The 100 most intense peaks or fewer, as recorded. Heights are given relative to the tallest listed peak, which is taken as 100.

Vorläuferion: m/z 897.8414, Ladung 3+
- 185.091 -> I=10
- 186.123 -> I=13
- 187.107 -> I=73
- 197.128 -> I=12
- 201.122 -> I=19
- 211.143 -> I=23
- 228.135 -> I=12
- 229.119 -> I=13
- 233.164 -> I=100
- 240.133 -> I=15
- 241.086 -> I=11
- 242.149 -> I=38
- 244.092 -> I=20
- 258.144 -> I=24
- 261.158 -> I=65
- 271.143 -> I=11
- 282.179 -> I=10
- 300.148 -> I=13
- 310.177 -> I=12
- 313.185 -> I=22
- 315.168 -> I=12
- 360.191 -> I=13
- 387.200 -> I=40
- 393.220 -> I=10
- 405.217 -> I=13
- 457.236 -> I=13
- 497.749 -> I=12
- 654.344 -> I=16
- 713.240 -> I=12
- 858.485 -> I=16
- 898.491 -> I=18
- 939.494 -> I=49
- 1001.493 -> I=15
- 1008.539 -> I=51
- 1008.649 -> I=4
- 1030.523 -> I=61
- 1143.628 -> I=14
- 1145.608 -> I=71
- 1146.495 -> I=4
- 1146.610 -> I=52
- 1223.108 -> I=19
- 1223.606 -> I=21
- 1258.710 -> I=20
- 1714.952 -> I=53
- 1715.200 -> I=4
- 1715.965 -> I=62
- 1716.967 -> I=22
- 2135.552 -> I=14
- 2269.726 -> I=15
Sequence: FLGSLGALAFPIFVLHGPIGQVFYK
Certainty: highly likely
PTMs: none | Calculated monoisotopic mass: 2690.4989 Da | Explained intensity: 55% | Bonds covered: 8 of 24 | Protein: Acyltransferase 3 domain-containing protein (PTTT1_LOCUS52966, A0A8J9TNS5) | Location: 203-227 | Protein's organism: Phaeodactylum tricornutum | Residues the ladder does not order: F1-L2, G3-S4, L5-F10, P11-V14, G17-V22, Y24-K25
Peak identities: 233.164 [a2] | 240.133 [int LGS-H2O] | 242.149 [int LGA] | 258.144 [int LGS] | 261.158 [b2] | 310.177 [y2] | 313.185 [int GALA] | 315.168 [int GSLG] | 387.200 [b4-H2O] | 405.217 [b4] | 457.236 [y3] | 1008.539 [y9] | 1145.608 [y10] | 1146.610 [y10 isotope] | 1258.710 [y11] | 1714.952 [y15] | 1715.965 [y15 isotope] | 1716.967 [y15 2nd isotope]

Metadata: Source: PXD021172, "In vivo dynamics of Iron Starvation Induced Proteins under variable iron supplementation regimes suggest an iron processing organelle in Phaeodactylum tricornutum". organism=Phaeodactylum tricornutum. The protein sample was treated with trypsin for digestion. Instrument = Q Exactive Plus.